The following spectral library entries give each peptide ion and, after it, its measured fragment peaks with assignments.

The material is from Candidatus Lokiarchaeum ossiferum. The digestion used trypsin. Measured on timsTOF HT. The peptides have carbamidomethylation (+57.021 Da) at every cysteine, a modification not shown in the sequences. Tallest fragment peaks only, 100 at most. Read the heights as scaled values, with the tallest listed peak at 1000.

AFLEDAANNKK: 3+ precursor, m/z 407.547
m=197.127;h=101
m=215.138;h=34
m=219.115;h=34 [b2]
m=245.072;h=151
m=245.081;h=51
m=269.074;h=46
m=269.153;h=46
m=319.850;h=36
m=332.195;h=44 [b3]
m=355.214;h=44
m=358.151;h=72
m=358.161;h=104 [int(LED)]
m=366.687;h=62
m=373.136;h=43
m=374.171;h=50
m=379.182;h=52
m=380.699;h=55 [y7²⁺]
m=380.707;h=43
m=381.202;h=88
m=389.248;h=79 [y3]
m=394.168;h=38
m=399.707;h=83
m=400.668;h=83
m=403.698;h=64
m=404.203;h=66
m=411.241;h=38
m=430.691;h=71
m=434.209;h=35
m=436.208;h=49
m=436.219;h=156 [y8-H2O²⁺]
m=445.172;h=54
m=445.223;h=40 [y8²⁺]
m=445.736;h=68
m=446.227;h=63
m=461.214;h=262
m=473.704;h=34
m=482.227;h=48
m=482.233;h=49
m=483.756;h=34
m=484.258;h=56
m=485.249;h=51
m=488.193;h=45
m=488.213;h=40
m=488.271;h=34
m=493.251;h=65 [y9-NH3²⁺]
m=495.260;h=47
m=501.760;h=207 [y9²⁺]
m=503.275;h=46
m=503.292;h=228 [y4]
m=517.756;h=787
m=529.201;h=49
m=531.232;h=38
m=531.779;h=75
m=544.254;h=38
m=553.274;h=1000
m=553.299;h=62
m=553.753;h=68
m=553.764;h=151
m=554.004;h=45
m=557.295;h=98 [y5-NH3]
m=574.330;h=120 [y5]
m=575.299;h=51 [y10²⁺]
m=575.320;h=48
m=579.243;h=50
m=585.297;h=52
m=616.234;h=37
m=626.352;h=44
m=628.340;h=46 [y6-NH3]
m=632.301;h=38
m=645.364;h=167 [y6]
m=645.377;h=50
m=648.230;h=41
m=650.290;h=63
m=651.306;h=51
m=652.296;h=34
m=743.378;h=68 [y7-NH3]
m=744.325;h=48
m=760.396;h=719 [y7]
m=761.427;h=52
m=762.343;h=38
m=790.432;h=34
m=792.381;h=33
m=832.396;h=59 [b8]
m=833.421;h=57
m=862.388;h=53
m=871.422;h=44 [y8-H2O]
m=871.443;h=33
m=872.409;h=40 [y8-NH3]
m=872.436;h=58
m=873.426;h=44
m=874.440;h=36
m=887.362;h=38
m=889.416;h=41
m=889.429;h=80
m=889.443;h=278 [y8]
m=890.435;h=380
m=892.455;h=37
m=903.438;h=35
m=904.388;h=56
m=905.399;h=102
Reliability: 0.99